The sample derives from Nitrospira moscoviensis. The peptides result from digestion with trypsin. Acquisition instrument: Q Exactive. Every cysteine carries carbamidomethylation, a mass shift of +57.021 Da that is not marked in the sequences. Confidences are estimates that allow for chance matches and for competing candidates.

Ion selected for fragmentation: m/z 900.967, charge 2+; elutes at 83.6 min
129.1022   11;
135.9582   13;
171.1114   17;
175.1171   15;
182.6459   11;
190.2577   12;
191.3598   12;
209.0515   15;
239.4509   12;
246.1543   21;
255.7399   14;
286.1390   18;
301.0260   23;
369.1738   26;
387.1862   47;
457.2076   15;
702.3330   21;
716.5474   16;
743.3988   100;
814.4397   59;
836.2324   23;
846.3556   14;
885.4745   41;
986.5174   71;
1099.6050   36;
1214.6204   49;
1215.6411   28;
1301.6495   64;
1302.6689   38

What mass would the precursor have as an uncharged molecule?
Neutral mass: 1799.919 Da; formula: (m/z − 1.00728) × 2.

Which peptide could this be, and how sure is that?
TGIDLSDLTAAPISAEAR, 99%

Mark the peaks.
int GI	171.1114
y1	175.1171
y2	246.1543
int GID	286.1390
b4-H2O	369.1738
b4	387.1862
b7	702.3330
y7	743.3988
y8	814.4397
y9	885.4745
y10	986.5174
y11	1099.6050
y12	1214.6204
y13	1301.6495